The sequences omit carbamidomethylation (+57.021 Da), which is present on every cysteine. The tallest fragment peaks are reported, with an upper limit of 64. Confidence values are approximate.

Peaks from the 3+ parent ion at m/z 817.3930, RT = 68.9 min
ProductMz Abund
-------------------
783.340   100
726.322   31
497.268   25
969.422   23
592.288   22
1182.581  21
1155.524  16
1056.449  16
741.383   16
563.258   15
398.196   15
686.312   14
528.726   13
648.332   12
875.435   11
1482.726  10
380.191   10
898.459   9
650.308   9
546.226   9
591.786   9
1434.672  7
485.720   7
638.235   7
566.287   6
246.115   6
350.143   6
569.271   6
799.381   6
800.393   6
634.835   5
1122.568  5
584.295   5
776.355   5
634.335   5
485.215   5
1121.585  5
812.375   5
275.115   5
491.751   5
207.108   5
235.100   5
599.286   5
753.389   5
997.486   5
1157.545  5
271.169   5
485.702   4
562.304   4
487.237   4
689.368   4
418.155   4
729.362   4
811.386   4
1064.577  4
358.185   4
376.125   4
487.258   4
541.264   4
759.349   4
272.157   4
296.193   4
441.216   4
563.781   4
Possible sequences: {"SGGPVVSNGELQGIVSWGYGCAQK": 0.90}
Chemical formula: C106H164N30O35S
Mass error: -5.1 ppm
Explained intensity: 53%
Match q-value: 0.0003
Precursor neutral mass: 2449.157 Da
Cleavage: one end was not made by the enzyme
Labelled peaks:
783.340: y7+
726.322: y6+
497.268: b6+
969.422: y8+
1182.581: b13+
1155.524: y10+
1056.449: y9+
563.258: y5+
398.196: b5+
528.726: y9++
380.191: b5-H2O+
546.226: y5-NH3+
566.287: b7-H2O+
569.271: y10-H2O++
584.295: b7+
485.215: y8++
997.486: b11+
811.386: parent-H2O+++
296.193: int. PVV

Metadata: The digestion used trypsin.